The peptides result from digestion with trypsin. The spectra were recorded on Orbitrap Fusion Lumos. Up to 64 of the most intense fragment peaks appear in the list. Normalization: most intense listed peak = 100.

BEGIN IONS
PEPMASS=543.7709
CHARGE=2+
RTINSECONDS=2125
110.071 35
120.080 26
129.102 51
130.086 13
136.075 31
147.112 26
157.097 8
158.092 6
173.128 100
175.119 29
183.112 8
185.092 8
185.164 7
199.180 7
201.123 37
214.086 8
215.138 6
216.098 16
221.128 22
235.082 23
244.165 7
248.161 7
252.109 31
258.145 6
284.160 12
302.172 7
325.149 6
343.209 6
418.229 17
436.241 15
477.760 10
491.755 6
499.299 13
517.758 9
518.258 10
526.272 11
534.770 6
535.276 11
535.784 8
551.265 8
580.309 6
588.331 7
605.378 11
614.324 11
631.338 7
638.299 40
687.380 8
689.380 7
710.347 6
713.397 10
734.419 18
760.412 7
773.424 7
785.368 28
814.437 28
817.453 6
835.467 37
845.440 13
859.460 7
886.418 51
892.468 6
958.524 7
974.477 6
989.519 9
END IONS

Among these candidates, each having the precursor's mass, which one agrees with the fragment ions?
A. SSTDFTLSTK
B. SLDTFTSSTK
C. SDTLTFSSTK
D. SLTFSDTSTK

(D)

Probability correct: 99%
Annotation: 120.08: Imm-F | 129.10: y1-H2O | 130.09: y1-NH3 | 147.11: y1 | 173.13: a2 | 183.11: b2-H2O | 201.12: b2 | 215.14: int. LT | 248.16: y2 | 284.16: b3-H2O | 302.17: b3 | 418.23: y4-H2O | 436.24: y4 | 518.26: b5-H2O | 534.77: parent-H2O++ | 551.27: y5 | 638.30: y6 | 785.37: y7 | 886.42: y8